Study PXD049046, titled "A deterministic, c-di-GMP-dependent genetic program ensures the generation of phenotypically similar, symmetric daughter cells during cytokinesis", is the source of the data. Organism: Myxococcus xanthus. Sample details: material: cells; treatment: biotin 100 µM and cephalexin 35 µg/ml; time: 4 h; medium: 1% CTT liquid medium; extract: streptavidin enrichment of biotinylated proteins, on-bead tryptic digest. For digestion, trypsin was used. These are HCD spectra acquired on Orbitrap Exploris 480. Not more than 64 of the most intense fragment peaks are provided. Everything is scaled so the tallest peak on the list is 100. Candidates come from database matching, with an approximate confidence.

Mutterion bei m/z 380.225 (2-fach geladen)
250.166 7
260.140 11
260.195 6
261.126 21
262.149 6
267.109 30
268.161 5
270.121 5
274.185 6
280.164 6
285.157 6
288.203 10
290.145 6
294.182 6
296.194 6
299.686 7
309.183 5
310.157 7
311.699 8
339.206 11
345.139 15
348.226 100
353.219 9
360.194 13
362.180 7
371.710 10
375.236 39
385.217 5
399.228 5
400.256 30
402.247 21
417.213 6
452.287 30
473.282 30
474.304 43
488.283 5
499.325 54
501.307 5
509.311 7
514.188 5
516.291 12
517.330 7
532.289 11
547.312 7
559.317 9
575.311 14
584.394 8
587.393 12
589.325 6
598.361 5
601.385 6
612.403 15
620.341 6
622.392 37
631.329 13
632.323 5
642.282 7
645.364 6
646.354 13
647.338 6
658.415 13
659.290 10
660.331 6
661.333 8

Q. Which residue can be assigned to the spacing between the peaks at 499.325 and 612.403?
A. For a gap of 113.078, the match is leucine or isoleucine (L/I), with residue mass 113.084.

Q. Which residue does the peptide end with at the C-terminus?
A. Lysine, i.e. K.

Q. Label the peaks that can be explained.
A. 400.256 = y4 | 499.325 = y5 | 250.166 = y5 2+ | 612.403 = y6 | 261.126 = b2 | 360.194 = b3 | 417.213 = b4 | 516.291 = b5 | 296.194 = b3-CH4SO | 353.219 = b4-CH4SO | 452.287 = b5-CH4SO | 348.226 = parent-CH4SO 2+ | 371.710 = parent-NH3 2+

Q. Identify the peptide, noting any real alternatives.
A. M[Oxidation]IVGVPK - 98%

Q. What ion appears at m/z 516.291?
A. Peak at m/z 516.291, assigned b5: the first 5 residues (MIVGV), charge 1+.

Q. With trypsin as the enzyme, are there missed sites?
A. None were missed.